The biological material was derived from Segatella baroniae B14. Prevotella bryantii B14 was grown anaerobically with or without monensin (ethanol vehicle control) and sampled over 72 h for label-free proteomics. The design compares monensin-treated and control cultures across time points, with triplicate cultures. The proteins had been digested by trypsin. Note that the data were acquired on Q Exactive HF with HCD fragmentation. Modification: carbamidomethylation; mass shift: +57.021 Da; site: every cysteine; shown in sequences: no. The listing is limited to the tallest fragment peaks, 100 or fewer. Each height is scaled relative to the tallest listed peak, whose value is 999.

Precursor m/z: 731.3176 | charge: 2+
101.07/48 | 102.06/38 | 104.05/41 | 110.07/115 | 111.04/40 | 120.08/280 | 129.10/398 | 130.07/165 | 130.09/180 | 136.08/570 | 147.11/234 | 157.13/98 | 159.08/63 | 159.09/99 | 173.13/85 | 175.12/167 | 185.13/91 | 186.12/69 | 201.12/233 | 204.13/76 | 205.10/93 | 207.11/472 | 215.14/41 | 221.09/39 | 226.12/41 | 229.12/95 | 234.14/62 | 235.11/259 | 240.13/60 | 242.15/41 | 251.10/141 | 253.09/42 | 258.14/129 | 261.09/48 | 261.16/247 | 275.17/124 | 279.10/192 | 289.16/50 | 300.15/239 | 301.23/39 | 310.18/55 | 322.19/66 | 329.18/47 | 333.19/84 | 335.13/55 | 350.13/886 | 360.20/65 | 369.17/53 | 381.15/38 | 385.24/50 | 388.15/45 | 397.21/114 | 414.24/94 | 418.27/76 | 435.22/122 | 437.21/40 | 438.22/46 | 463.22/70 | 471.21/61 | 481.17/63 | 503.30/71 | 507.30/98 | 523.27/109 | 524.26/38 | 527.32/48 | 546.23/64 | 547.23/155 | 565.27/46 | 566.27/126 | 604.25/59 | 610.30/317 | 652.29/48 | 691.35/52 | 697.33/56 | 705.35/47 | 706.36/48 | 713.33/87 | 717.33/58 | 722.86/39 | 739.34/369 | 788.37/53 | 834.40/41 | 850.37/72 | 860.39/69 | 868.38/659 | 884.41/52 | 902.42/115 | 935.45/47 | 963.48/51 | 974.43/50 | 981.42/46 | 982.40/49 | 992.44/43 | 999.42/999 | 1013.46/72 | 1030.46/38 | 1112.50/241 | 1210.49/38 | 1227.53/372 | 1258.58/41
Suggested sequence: AYDIMEESYANR, 0.99
Elemental formula: C62H92N16O23S
Precursor mass error: -2.4 ppm
Matched intensity: 52%
Bonds covered: 10 of 11
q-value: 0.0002
Protein: Phosphoheptose isomerase (PBR_0265, D8E0E5)
Location: 29-40
Peak annotations: 175.12 y1, 289.16 y2, 360.20 y3, 523.27 y4, 610.30 y5, 739.34 y6, 868.38 y7, 999.42 y8, 1112.50 y9, 1227.53 y10, 235.11 b2, 350.13 b3, 463.22 b4, 850.37 y7-H2O, 982.40 y8-NH3, 207.11 a2, 435.22 a4, 201.12 int. DI-CO, 229.12 int. DI, 251.10 int. SY, 261.09 int. ME, 279.10 int. YD, 102.06 imm(E), 104.05 imm(M), 136.08 imm(Y)